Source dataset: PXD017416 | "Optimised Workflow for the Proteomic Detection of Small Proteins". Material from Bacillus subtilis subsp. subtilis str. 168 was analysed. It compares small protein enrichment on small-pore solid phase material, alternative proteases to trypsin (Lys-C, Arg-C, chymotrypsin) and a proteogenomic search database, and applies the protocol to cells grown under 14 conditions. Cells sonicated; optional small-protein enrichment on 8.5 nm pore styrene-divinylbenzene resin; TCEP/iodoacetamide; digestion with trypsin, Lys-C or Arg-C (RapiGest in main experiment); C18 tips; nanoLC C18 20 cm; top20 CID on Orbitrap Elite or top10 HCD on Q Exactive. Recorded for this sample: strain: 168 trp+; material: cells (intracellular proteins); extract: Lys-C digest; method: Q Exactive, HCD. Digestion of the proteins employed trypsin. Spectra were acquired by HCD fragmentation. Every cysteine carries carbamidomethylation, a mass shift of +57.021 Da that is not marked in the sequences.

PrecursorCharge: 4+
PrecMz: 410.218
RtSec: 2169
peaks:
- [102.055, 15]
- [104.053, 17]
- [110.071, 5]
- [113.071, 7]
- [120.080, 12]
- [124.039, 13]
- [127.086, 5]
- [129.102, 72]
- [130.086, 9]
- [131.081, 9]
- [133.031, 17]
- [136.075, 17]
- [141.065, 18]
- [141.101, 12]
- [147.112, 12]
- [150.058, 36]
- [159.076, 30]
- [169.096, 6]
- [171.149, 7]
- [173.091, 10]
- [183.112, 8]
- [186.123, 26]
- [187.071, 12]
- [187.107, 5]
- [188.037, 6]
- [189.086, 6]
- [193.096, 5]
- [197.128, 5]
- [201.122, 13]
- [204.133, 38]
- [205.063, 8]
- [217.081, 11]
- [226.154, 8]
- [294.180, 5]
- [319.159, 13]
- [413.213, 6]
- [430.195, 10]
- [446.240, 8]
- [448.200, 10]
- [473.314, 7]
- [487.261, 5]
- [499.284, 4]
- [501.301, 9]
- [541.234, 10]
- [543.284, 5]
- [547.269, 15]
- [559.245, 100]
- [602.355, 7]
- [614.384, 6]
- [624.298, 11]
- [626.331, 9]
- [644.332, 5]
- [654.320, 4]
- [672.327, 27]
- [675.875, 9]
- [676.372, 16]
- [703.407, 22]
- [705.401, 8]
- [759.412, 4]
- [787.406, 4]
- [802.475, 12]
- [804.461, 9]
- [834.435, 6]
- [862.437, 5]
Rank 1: TGEVTRVGYKVEDGK
Estimated probability: 99%
Could also be: n/a
Modifications: none; Elemental formula: C70H116N20O25; Bond coverage: 9 of 14; Protein match: Large ribosomal subunit protein uL24 (rplX, P0CI78); Residues: 75-89; Taxon: Bacillus subtilis; Measured neutral mass: 1636.843 Da; Stretches of unproven order: T1-G2, T5-R6, V7-K10
Peak labels: y1+ 147.11, y2+ 204.13, y3+ 319.16, y4+ 448.20, y5+ 547.27, y11++ 626.33, y12++ 675.88, b2+ 159.08, b6+ 644.33, y1-H2O+ 129.10, y1-NH3+ 130.09, y2-H2O+ 186.12, y2-NH3+ 187.11, y4-H2O+ 430.20, b2-H2O+ 141.07, a2+ 131.08, imm. E 102.06, imm. Y 136.08